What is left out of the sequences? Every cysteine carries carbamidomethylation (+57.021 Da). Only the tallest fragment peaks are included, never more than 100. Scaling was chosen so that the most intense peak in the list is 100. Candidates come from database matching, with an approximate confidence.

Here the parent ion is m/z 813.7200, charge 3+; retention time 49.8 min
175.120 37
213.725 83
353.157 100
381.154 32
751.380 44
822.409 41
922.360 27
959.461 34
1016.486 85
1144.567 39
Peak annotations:
ion	m/z
y1 +R	175.120
y7	751.380
y8 +A	822.409
y9 +H	959.461
y10 +G	1016.486
y11 +Q	1144.567
b4	381.154
b10	922.360
a4	353.157
Best hit: GADHPSGGDQIFIQGHASPGTYAR
Confidence: fairly confident
Mods: none; Share of listed intensity explained: 84%; Observed mass: 2438.138 Da

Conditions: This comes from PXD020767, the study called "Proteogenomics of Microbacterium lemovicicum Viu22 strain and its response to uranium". The analysed material came from Microbacterium sp. LEw-1055. The sample: strain: Viu22. Digest: trypsin. Instrument: Q Exactive HF.